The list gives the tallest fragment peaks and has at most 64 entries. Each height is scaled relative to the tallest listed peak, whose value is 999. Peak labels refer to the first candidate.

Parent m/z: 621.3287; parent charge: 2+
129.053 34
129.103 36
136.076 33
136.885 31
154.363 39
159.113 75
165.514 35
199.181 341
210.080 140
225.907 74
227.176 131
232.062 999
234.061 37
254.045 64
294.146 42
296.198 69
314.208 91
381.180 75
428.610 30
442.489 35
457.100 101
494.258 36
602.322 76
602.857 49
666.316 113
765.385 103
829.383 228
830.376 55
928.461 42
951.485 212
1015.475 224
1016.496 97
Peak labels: 294.146 y2 | 381.180 y3 | 494.258 y4 | 666.316 y6 | 829.383 y7 | 928.461 y8 | 1015.475 y9 | 227.176 b2 | 314.208 b3 | 129.103 y1-H2O | 951.485 y9-CH4SO | 296.198 b3-H2O | 199.181 a2 | 136.076 immonium Y
Assignment: LLSVYGDISM(+15.99)K (0.99)
Modifications: oxidation on M10 | Formula: C55H92N12O18S | Monoisotopic mass: 1240.6373 Da | Precursor mass error: +4.4 ppm | Matched intensity: 45% | Precursor neutral mass: 1240.643 Da | Stretches of unproven order: G6-D7, M10-K11

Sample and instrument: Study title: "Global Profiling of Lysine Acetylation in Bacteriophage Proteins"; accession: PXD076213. Proteolytic enzyme: trypsin. Peptides were fragmented with HCD and the spectra were recorded on Q Exactive HF.